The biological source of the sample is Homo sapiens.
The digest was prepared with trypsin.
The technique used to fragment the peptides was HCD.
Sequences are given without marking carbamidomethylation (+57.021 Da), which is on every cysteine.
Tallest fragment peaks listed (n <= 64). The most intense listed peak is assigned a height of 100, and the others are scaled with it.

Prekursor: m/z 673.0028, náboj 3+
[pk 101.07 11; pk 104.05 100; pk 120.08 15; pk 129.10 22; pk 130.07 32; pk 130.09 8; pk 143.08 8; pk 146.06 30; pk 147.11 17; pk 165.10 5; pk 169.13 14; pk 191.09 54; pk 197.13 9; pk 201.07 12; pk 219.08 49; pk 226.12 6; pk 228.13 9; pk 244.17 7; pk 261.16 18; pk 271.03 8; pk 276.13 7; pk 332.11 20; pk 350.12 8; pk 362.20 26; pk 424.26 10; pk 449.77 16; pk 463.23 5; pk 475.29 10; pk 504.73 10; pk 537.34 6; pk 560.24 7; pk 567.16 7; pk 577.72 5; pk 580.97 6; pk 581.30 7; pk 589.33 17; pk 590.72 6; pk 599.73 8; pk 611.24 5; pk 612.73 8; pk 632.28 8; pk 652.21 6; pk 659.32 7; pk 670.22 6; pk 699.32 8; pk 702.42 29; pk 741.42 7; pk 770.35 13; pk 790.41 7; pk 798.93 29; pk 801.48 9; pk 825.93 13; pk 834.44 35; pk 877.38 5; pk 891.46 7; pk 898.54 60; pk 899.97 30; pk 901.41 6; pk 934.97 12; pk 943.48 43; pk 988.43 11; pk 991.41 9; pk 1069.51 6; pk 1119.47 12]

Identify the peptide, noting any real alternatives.
#1 MSMAN(+0.98)RGQNQPVLNITNK, 0.85
#2 MSMANRGQ(+0.98)NQPVLNITNK, 0.10
The site of the modification is ambiguous.

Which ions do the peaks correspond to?
* 104.05 = M immonium
* 898.54 = y8
* 191.09 = a2
* 219.08 = b2
* 943.48 = y17^2
* 834.44 = y15^2
* 899.97 = y16^2
* 702.42 = y6
* 798.93 = y14^2
* 362.20 = y3
* 129.10 = y1-H2O
* 332.11 = b3-H2O
* 261.16 = y2
* 589.33 = y5
* 147.11 = y1
* 449.77 = y8^2
* 169.13 = internal PV-CO
* 825.93 = y15-NH3^2
* 1119.47 = b10
* 934.97 = y17-NH3^2
* 201.07 = b2-H2O
* 101.07 = Q immonium
* 475.29 = y4
* 424.26 = internal PVLN
* 228.13 = internal LN
* 197.13 = internal PV
* 991.41 = b9
* 801.48 = y7
* 130.09 = y1-NH3
* 350.12 = b3
* 891.46 = y16-NH3^2
* 741.42 = y13^2
* 560.24 = b10^2
* 790.41 = y14-NH3^2
* 537.34 = internal PVLNI
* 226.12 = internal QP

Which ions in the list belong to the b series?
b2, b3, b9 and b10.

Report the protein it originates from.
Carbamoyl-phosphate synthase [ammonia], mitochondrial (CPS1, P31327), residues 311 to 328.

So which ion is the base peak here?
m/z 104.05 = M immonium; the immonium ion of methionine.

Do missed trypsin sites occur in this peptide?
Cleavage was missed after R6, for a total of 1.